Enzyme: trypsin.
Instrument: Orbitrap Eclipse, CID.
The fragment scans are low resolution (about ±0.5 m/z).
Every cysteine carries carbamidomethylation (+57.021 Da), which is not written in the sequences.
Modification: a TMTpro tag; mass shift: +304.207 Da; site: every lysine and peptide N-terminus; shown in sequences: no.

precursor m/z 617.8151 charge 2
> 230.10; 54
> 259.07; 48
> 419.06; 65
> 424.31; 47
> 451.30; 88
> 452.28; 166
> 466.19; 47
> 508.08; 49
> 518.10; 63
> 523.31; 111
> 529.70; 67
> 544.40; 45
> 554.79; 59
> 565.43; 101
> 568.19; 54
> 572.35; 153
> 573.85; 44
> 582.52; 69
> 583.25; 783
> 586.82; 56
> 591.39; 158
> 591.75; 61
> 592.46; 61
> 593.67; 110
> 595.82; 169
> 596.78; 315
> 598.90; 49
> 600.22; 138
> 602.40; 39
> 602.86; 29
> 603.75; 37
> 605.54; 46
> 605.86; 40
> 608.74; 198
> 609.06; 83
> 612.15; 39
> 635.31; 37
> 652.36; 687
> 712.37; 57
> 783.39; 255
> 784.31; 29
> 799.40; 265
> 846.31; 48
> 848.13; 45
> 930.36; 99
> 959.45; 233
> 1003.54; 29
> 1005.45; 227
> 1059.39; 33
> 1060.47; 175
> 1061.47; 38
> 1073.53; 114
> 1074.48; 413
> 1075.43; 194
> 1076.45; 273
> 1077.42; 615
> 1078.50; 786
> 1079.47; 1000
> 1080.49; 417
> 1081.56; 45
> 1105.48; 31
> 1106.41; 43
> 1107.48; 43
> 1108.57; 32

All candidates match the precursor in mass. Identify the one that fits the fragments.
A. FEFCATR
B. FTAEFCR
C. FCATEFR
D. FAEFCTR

(D)

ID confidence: almost certain
Annotated peaks: y_4 (583.25); b_3 (652.36); b_4 (799.40); y_6 (783.39); b_5 (959.45); precursor-H2O^2 (608.74); b_6 (1060.47); b_1 (452.28); b_2 (523.31); y_3-NH3 (419.06); y_5 (712.37); y_2-NH3 (259.07); a_1 (424.31); b_6 isotope (1061.47); y_6 isotope (784.31)